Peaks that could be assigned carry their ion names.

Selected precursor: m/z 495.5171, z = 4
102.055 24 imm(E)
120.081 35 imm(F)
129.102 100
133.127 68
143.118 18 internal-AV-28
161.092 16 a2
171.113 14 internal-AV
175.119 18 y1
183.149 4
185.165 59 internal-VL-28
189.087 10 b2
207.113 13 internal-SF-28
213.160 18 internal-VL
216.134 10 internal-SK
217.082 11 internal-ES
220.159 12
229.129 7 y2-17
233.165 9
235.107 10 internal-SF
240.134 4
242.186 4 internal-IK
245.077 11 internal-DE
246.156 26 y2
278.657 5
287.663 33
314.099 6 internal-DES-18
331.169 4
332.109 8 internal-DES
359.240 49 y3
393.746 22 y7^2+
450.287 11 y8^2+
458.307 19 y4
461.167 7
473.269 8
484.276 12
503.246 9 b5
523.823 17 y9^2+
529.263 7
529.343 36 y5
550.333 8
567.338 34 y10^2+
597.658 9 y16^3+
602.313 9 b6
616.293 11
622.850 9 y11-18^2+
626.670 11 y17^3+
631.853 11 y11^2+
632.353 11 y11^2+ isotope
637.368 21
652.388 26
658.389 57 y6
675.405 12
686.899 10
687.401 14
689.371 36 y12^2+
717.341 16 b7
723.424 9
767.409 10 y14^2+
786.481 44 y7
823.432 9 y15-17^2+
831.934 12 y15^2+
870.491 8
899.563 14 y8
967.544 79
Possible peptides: {"TSKEGVDESFIKEAVLAR": "99%"}
Mods: none
Molecular formula: C86H143N23O30
Precursor error: +1.1 ppm
Bond coverage: 17 of 17
Protein: HEAT repeat-containing protein 1 (HEATR1, Q9H583)
Protein's organism: Homo sapiens
Precursor neutral mass: 1978.039 Da
Order not shown by the fragments: none

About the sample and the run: Source species: Homo sapiens. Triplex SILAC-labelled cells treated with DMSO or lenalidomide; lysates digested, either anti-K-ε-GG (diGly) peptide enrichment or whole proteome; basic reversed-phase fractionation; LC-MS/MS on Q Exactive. Sample conditions: extract: whole proteome; method: triplex SILAC (light/medium/heavy), basic reversed-phase fractionation, Q Exactive; silac mix: light DMSO, medium lenalidomide 1 uM, heavy lenalidomide 10 uM; fraction: 02. Proteins were digested with trypsin. Fragmentation mode: HCD.